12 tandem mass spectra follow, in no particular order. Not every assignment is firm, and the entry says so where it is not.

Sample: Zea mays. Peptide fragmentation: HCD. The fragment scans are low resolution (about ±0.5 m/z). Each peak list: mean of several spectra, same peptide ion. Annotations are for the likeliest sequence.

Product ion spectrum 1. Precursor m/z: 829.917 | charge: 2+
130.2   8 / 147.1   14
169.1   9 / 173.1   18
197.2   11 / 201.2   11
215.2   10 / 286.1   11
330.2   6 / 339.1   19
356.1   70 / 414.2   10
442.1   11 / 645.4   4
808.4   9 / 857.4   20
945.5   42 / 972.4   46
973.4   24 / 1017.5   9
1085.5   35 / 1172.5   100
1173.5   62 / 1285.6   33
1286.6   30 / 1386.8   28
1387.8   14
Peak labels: 1172.5 y10 | 356.1 b4-H2O | 1173.5 y10 isotope | 972.4 y8 | 1085.5 y9 | 1285.6 y11 | 1286.6 y11 isotope | 1386.8 y12 | 973.4 y8 isotope | 857.4 y7 | 147.1 y1 | 1387.8 y12 isotope | 414.2 y4-H2O
Shortlist:
* NSATLSIDDFYLTAK (99%)
PTMs: none; Elemental formula: C74H115N17O26

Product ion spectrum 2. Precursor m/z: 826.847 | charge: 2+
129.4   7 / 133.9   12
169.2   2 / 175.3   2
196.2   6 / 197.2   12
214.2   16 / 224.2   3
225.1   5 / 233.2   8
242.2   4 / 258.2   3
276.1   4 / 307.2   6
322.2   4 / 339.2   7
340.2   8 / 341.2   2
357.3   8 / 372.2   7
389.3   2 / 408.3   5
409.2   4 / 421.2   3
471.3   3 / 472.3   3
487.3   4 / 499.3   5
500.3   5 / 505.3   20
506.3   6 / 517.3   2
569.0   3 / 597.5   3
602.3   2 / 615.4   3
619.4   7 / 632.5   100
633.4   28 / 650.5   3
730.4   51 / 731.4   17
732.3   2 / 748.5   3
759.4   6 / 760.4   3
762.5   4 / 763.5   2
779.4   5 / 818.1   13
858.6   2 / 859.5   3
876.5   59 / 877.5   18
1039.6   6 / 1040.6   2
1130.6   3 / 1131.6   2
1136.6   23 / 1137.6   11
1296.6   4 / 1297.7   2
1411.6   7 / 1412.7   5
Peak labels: 876.5 y7 | 1136.6 y9 | 505.3 y4 | 877.5 y7 isotope | 214.2 a2 | 818.1 precursor-H2O(2+) | 1137.6 y9 isotope | 340.2 b3-NH3 | 357.3 b3 | 1411.6 y11 | 339.2 b3-H2O | 619.4 y5 | 759.4 b6-H2O | 307.2 y2 | 1039.6 y8 | 506.3 y4 isotope | 408.3 y3 | 500.3 b4-NH3 | 499.3 b4-H2O | 225.1 b2-NH3 | 1412.7 y11 isotope | 779.4 y6 | 242.2 b2 | 487.3 y4-H2O | 1296.6 y10 | 859.5 y7-NH3 | 224.2 b2-H2O | 1130.6 b9-H2O | 569.0 y9(2+) | 858.6 y7-H2O | 517.3 b4 | 1297.7 y10 isotope | 1040.6 y8 isotope | 602.3 y5-NH3
Shortlist:
* QIDC[Carbamidomethyl]PYPC[Carbamidomethyl]NPTC[Carbamidomethyl]K (99%)
PTMs: carbamidomethylation on C4, carbamidomethylation on C8 and carbamidomethylation on C12; Elemental formula: C68H105N19O23S3

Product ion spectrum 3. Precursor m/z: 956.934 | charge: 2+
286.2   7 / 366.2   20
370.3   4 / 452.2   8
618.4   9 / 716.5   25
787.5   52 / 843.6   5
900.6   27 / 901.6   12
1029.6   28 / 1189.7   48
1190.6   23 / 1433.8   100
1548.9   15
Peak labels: 1433.8 y12 | 787.5 y7 | 1189.7 y10 | 1029.6 y9 | 900.6 y8 | 716.5 y6 | 1190.6 y10 isotope | 366.2 b3 | 901.6 y8 isotope | 452.2 a4
Shortlist:
* M[Oxidation]SMNPFC[Carbamidomethyl]EIAVEEALR (50%)
* MSM[Oxidation]NPFC[Carbamidomethyl]EIAVEEALR (40%)
Same sequence; the site is what is uncertain.

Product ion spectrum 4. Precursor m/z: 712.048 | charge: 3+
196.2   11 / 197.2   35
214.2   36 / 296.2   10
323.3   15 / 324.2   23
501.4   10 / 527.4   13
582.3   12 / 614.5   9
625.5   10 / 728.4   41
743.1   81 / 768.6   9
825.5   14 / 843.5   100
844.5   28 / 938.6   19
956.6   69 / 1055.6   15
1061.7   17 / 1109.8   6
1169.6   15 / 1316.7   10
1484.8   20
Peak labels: 843.5 y9 | 743.1 y15(2+) | 956.6 y10 | 728.4 y8 | 214.2 a2 | 844.5 y9 isotope | 324.2 b3-NH3 | 1484.8 y15 | 1061.7 b10-H2O | 323.3 b3-H2O | 1169.6 y12 | 1055.6 y11 | 825.5 y9-H2O | 527.4 y5 | 1316.7 y13 | 614.5 y6
Shortlist:
* QLVLPVPAFNVIN[Deamidated]GGSHAGN[Deamidated]K (90%)
PTMs: deamidation on N13 and deamidation on N20; Elemental formula: C96H152N26O29

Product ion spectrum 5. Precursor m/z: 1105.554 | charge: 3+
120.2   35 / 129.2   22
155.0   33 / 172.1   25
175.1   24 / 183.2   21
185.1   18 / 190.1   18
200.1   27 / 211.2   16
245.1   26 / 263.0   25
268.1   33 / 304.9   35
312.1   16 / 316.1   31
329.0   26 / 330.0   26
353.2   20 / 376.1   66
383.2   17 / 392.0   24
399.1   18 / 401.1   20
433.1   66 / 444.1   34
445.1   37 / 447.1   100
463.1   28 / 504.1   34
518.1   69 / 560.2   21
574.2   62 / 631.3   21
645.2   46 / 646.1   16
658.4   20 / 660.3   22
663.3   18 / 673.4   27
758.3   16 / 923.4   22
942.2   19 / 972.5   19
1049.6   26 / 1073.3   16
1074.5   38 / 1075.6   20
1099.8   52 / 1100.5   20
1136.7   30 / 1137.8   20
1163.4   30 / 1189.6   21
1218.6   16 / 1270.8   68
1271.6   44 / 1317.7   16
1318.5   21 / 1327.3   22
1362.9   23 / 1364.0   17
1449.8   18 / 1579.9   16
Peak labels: 1270.8 y22(2+) | 574.2 b5-NH3 | 1099.8 precursor-H2O(3+) | 645.2 b6-NH3 | 1074.5 y9 | 120.2 immonium F | 444.1 b4-H2O or y7(2+) | 1163.4 y20(2+) | 200.1 b2 | 329.0 b3-H2O | 172.1 a2 | 175.1 y1 | 1362.9 y24(2+) | 1327.3 y23(2+) | 660.3 y5 | 183.2 b2-NH3 | 1189.6 y10 | 401.1 y3 | 1075.6 y9 isotope | 972.5 b9-H2O | 942.2 y16(2+) | 383.2 y3-H2O | 646.1 b6-NH3 isotope | 1218.6 b11 | 758.3 b7-NH3 | 1317.7 y11
Shortlist:
* QAFDEAISQLDTLGEESYKDSTLIMQLLR (99%)
PTMs: none; Elemental formula: C144H232N36O51S

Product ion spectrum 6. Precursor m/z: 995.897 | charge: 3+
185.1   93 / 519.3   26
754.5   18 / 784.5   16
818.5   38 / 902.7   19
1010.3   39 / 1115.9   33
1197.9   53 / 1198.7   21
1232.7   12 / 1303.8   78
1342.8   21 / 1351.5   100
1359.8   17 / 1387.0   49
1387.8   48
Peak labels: 1351.5 y25(2+) | 185.1 a2 | 1197.9 y22(2+) | 1387.0 y26(2+) | 1010.3 y19(2+) | 818.5 y8 | 519.3 y5 | 1342.8 y13-H2O or y25-H2O(2+) | 754.5 b7 | 1232.7 y12
Shortlist:
* LVAPPLYVLTTQTLDKDQ[Deamidated]GISVLTTAVK (45%)
* LVAPPLYVLTTQ[Deamidated]TLDKDQGISVLTTAVK (45%)
Same sequence; the site is what is uncertain.

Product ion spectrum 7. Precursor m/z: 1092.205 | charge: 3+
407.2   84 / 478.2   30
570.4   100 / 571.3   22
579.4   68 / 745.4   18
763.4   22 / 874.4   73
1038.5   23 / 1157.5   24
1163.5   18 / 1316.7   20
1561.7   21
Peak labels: 407.2 y3 | 874.4 b8 | 579.4 b11-H2O(2+) | 478.2 y4 | 1157.5 b11-H2O | 1038.5 y9 | 1316.7 y11
Shortlist:
* M[Oxidation]HNM[Oxidation]SAAVLTSVLTLIDEYDLYGQVAYPK (60%)

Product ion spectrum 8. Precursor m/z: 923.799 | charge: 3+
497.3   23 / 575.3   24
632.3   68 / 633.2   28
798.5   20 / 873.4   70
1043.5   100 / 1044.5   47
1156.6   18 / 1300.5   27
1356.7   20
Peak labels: 1043.5 y11 | 873.4 y9 | 632.3 y6 | 1044.5 y11 isotope | 633.2 y6 isotope | 1300.5 b13 | 575.3 y5 | 497.3 b10-H2O(2+) | 798.5 b16-H2O(2+) | 1356.7 y14 | 1156.6 y12
Shortlist:
* LSHDADADVSM[Oxidation]AAIISLGLIGAGTNNAR (90%)
PTMs: oxidation on M11; Elemental formula: C115H193N35O42S

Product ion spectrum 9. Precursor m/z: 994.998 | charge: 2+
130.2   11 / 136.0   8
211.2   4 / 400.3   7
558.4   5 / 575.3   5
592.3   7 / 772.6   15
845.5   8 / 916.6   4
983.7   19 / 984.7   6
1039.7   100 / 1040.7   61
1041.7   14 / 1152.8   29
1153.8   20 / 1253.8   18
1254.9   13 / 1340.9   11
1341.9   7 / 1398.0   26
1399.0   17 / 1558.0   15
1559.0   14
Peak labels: 1039.7 y11 | 1040.7 y11 isotope | 1152.8 y12 | 1398.0 y15 | 1153.8 y12 isotope | 1253.8 y13 | 1399.0 y15 isotope | 1558.0 y16 | 772.6 y8 | 1559.0 y16 isotope | 1254.9 y13 isotope | 1340.9 y14 | 592.3 b5 | 1341.9 y14 isotope | 575.3 b5-NH3
Shortlist:
* NDMAC[Carbamidomethyl]GSTIGPILASGVGIR (90%)
PTMs: carbamidomethylation on C5; Elemental formula: C82H141N25O28S2

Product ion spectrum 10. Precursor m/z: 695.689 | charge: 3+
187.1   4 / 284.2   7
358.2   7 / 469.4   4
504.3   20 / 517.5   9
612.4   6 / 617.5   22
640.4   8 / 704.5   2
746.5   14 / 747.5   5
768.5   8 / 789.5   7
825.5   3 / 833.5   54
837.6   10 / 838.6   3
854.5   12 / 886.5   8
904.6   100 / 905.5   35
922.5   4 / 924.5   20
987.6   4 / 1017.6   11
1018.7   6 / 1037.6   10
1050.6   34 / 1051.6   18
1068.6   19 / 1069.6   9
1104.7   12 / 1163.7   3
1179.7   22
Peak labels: 904.6 y8 | 833.5 y7 | 1050.6 b9-H2O | 617.5 y5 | 504.3 y4 | 1068.6 b9 | 1051.6 b9-H2O isotope | 746.5 y6 | 1104.7 y10 | 1017.6 y9 | 1069.6 b9 isotope | 886.5 y8-H2O | 1018.7 y9 isotope | 747.5 y6 isotope | 1163.7 b10-H2O | 825.5 a7
Shortlist:
* NVLHM[Oxidation]LEQSIASEIDLEK (90%)
PTMs: oxidation on M5; Elemental formula: C89H149N23O32S

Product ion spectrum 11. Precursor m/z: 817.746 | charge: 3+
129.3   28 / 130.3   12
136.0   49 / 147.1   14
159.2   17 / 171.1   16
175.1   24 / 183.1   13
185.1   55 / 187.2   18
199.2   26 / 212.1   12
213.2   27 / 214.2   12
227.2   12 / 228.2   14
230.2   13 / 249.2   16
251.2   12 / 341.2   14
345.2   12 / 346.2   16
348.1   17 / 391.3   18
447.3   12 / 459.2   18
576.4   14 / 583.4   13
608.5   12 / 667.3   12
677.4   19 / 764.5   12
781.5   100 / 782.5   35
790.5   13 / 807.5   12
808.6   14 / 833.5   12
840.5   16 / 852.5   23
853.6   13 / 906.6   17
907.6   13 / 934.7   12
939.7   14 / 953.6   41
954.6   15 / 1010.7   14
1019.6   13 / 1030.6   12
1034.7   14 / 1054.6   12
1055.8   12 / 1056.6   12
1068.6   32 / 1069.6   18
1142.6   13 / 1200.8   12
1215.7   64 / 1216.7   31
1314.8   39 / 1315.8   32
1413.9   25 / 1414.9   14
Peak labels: 781.5 y7 | 1215.7 y11 | 185.1 a2 | 136.0 immonium Y | 953.6 y9 | 1314.8 y12 | 782.5 y7 isotope | 1068.6 y10 | 1315.8 y12 isotope | 1216.7 y11 isotope | 213.2 b2 | 1413.9 y13 | 175.1 y1 | 852.5 y8 | 391.3 y7(2+) | 1069.6 y10 isotope | 954.6 y9 isotope | 1414.9 y13 isotope | 939.7 y17(2+) | 583.4 y5 | 853.6 y8 isotope | 608.5 y11(2+) | 1055.8 y19(2+)
Shortlist:
* LVQ[Deamidated]TMDYSVVVFDTAPTGHTLR (99%)
PTMs: deamidation on Q3; Elemental formula: C109H171N27O35S

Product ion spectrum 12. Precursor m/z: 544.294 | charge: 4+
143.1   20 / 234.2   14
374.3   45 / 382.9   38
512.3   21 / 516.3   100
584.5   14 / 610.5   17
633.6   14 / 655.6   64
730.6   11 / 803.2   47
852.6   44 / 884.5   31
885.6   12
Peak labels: 655.6 y18(3+) | 803.2 y15(2+) | 374.3 y4 | 852.6 y16(2+) | 884.5 y8 | 885.6 y8 isotope
Shortlist:
* LPFIVLHGIGDQC[Carbamidomethyl]VNHGVAK (90%)
PTMs: carbamidomethylation on C13; Elemental formula: C98H156N28O26S